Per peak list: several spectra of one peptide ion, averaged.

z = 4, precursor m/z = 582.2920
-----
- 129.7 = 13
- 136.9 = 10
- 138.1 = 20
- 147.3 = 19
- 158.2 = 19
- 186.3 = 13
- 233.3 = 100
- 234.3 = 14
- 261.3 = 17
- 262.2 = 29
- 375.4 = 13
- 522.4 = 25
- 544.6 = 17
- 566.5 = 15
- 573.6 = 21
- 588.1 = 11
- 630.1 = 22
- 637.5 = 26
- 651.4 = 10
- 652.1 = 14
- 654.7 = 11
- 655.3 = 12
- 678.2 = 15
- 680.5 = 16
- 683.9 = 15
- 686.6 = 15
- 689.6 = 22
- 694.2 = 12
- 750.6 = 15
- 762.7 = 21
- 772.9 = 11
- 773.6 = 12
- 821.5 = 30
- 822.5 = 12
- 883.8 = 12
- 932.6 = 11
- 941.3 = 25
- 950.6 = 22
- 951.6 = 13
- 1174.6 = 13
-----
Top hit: FINADNQHLVSHEAIDFLDK
Probability: 99%
Calculated mass: 2325.1390 Da | Matched intensity: 59% | Order taken from the database: F1-I2, N3-A4, N6-Q7, L9-V10, I15-D16
Peaks accounted for:
ion	m/z
y1	147.3
a2	233.3
b2	261.3
y2	262.2
y3	375.4
y4	522.4
y9^2	544.6
y10^2	588.1
y5 or y11^2	637.5
y17^3 or b17^3	651.4
y12^2	694.2
y6	750.6
y13^2	762.7
y7	821.5
y7 M+1	822.5
y15^2	883.8
y16^2	941.3
y8	950.6
y8 M+1	951.6
y10	1174.6

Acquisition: The analysed material came from Zea mays. Which fragmentation method? HCD. Fragment m/z values are accurate only to about 0.5.